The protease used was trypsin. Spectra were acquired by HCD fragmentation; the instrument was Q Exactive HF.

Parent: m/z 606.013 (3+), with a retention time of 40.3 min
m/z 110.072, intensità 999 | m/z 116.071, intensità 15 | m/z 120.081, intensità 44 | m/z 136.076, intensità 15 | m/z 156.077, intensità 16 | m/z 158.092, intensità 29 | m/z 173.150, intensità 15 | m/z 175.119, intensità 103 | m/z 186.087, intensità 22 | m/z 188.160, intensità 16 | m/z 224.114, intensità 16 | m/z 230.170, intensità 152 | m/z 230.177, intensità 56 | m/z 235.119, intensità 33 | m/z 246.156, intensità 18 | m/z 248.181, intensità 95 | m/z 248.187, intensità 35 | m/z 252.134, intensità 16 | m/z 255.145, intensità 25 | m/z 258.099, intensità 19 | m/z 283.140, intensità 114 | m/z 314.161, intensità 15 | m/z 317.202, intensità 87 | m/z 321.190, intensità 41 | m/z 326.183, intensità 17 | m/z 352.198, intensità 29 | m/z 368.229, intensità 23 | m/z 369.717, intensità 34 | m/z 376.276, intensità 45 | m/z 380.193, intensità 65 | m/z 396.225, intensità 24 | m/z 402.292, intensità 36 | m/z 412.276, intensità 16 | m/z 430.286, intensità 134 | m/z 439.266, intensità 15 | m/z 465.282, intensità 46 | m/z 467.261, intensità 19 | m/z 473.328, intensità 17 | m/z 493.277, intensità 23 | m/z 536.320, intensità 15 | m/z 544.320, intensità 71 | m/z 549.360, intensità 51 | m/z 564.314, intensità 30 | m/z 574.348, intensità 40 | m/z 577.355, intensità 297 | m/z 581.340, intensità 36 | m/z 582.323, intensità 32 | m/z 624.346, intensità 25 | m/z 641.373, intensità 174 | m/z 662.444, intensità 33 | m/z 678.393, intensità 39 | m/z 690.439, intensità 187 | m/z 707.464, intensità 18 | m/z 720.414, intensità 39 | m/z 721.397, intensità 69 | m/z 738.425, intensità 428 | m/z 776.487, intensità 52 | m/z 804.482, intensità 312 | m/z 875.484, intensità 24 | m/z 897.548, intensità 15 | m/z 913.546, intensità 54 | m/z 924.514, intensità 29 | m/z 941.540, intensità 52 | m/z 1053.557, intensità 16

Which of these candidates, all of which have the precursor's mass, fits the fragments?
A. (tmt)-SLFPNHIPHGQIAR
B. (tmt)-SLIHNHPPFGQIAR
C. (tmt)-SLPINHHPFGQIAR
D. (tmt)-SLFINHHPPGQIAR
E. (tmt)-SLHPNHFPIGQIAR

Answer D: (tmt)-SLFINHHPPGQIAR.

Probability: 0.99
Interpreted peaks:
m/z 110.07: H immonium
m/z 120.08: F immonium
m/z 158.09: y1-NH3
m/z 175.12: y1
m/z 186.09: int(GQ)
m/z 230.17: cleaved tag
m/z 235.12: int(HP)
m/z 246.16: y2
m/z 252.13: int(PPG)
m/z 283.14: int(PGQ)
m/z 317.20: b1
m/z 321.19: y6(2+)
m/z 369.72: y7(2+)
m/z 380.19: int(PPGQ)
m/z 396.23: int(PGQI)
m/z 402.29: a2
m/z 412.28: b2-H2O
m/z 430.29: b2
m/z 467.26: int(PGQIA)
m/z 493.28: int(PPGQI)
m/z 544.32: y5
m/z 549.36: a3
m/z 564.31: int(PPGQIA)
m/z 577.36: b3
m/z 624.35: y6-NH3
m/z 641.37: y6
m/z 662.44: a4
m/z 690.44: b4
m/z 721.40: y7-NH3
m/z 738.43: y7
m/z 776.49: a5
m/z 804.48: b5
m/z 875.48: y8
m/z 913.55: a6
m/z 924.51: b6-NH3
m/z 941.54: b6